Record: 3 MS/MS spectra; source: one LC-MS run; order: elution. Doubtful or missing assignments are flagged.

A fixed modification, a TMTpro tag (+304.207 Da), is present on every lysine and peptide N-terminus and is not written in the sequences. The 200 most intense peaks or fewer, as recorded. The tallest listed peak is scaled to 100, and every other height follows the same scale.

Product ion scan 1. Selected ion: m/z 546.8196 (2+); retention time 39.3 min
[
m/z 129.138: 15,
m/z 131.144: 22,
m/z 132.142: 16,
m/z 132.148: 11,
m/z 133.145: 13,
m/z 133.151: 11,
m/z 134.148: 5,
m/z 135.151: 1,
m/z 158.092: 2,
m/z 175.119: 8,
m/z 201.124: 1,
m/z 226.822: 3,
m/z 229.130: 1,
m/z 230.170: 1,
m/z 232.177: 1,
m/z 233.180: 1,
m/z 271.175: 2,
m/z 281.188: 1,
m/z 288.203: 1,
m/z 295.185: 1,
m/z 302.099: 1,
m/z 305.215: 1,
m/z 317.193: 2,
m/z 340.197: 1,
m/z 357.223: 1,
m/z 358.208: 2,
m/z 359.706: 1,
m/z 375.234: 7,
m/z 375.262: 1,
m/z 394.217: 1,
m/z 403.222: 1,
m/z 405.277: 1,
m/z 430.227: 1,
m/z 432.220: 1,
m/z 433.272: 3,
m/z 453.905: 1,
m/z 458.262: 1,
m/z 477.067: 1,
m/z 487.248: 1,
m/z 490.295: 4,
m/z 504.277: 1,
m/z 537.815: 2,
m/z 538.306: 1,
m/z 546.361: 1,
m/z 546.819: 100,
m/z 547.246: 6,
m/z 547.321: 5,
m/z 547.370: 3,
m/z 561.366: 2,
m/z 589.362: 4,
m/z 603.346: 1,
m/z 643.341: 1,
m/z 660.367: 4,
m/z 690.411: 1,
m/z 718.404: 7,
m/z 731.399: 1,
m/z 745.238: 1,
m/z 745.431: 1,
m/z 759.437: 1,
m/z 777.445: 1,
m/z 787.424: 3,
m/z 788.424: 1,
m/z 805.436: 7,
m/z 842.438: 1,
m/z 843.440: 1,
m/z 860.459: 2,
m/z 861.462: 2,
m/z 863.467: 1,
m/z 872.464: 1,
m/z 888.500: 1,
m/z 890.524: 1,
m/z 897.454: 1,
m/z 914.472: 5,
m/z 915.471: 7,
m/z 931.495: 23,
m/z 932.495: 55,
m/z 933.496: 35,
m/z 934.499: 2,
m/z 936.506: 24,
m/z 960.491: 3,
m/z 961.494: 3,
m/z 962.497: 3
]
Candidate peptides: {"QGVESLR": "98%"}
Mass error: -1.2 ppm | Bonds covered: 6 of 6 | Neutral mass: 1091.625 Da
Peaks accounted for:
  546.819 precursor++
  131.144 reporter
  132.142 reporter
  129.138 reporter
  133.145 reporter
  133.151 reporter
  132.148 reporter
  175.119 y1+
  718.404 b4+
  375.234 y3+
  805.436 b5+
  134.148 reporter
  547.321 precursor++ isotope
  660.367 y6+
  589.362 b3+
  490.295 b2+
  433.272 b1+
  787.424 b5-H2O+
  537.815 precursor-H2O++
  561.366 a3+
  271.175 y2-NH3+
  358.208 y3-NH3+
  158.092 y1-NH3+
  788.424 b5-H2O+ isotope
  135.151 reporter
  538.306 precursor-NH3++
  288.203 y2+
  504.277 y4+
  305.215 whole tag
  690.411 a4+
  405.277 a1+
  777.445 a5+
  643.341 y6-NH3+
  603.346 y5+
  357.223 y3-H2O+
  487.248 y4-NH3+

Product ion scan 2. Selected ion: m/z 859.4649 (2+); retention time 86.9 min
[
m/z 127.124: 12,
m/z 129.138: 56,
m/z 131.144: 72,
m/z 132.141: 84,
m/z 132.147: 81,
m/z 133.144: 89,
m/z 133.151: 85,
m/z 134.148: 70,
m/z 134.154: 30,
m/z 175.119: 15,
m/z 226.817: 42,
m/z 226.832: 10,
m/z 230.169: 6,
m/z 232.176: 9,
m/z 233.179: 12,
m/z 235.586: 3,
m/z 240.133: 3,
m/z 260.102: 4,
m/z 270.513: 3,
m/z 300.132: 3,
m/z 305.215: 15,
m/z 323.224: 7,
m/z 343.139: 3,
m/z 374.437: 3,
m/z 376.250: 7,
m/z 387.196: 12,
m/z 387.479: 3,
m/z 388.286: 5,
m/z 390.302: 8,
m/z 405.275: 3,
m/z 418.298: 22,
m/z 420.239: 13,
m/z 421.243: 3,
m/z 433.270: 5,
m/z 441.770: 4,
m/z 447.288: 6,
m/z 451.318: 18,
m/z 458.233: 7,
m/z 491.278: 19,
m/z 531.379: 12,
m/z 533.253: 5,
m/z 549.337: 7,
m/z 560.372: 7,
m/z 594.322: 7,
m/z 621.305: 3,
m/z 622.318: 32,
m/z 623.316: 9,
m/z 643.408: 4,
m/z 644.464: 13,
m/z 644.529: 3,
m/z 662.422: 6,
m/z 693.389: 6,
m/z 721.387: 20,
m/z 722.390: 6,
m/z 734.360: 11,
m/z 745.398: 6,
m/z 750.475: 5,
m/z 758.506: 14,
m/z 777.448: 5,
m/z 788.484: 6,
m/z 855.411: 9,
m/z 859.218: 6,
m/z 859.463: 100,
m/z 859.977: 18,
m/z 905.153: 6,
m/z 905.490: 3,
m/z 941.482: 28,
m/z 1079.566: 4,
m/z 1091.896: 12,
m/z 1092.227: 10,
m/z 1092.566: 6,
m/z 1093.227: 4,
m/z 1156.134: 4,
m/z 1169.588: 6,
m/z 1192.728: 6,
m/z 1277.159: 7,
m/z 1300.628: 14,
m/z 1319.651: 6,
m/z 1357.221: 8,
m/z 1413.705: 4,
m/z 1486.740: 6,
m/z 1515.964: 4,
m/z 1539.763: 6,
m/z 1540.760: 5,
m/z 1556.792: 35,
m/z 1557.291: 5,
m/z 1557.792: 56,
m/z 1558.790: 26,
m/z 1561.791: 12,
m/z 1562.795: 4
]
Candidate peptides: {"LMLDSAGSVAFFR": "70%"}
Neutral mass: 1716.915 Da
Peaks accounted for:
  859.463 precursor++
  133.144 reporter
  133.151 reporter
  132.141 reporter
  132.147 reporter
  131.144 reporter
  134.148 reporter
  129.138 reporter
  134.154 reporter
  941.482 y9+
  418.298 b1+
  305.215 whole tag
  175.119 y1+
  1300.628 y12+
  127.124 reporter
  390.302 a1+
  549.337 b2+
  1169.588 y11+
  662.422 b3+
  777.448 b4+
  1079.566 b8+

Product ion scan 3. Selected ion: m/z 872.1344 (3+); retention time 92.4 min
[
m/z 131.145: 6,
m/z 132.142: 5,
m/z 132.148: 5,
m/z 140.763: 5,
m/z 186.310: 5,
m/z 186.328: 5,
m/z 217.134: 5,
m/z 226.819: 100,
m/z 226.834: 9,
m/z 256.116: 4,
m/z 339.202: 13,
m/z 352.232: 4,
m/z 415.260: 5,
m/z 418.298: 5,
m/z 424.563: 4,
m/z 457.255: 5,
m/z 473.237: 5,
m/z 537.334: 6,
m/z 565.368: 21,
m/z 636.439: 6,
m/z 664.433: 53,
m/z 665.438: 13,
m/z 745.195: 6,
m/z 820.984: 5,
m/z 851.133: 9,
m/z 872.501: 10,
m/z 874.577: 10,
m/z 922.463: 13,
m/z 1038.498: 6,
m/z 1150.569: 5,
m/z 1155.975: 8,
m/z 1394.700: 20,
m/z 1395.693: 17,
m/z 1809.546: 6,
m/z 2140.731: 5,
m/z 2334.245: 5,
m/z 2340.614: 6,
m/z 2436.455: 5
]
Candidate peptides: {"LFVPLQAM[Oxidation]PFIDGTEVDFVR": "90%"}
Mass error: -0.9 ppm | Bonds covered: 7 of 19 | Neutral mass: 2613.381 Da
Peaks accounted for:
  664.433 b3+
  565.368 b2+
  1394.700 y12+
  1395.693 y12+ isotope
  339.202 int. PLQ
  922.463 y8+
  665.438 b3+ isotope
  874.577 b5+
  131.145 reporter
  636.439 a3+
  132.148 reporter
  418.298 b1+
  132.142 reporter
  1150.569 y10+
  473.237 int. PFID

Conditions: Digestion of the proteins employed trypsin. The instrument used was Orbitrap Fusion Lumos.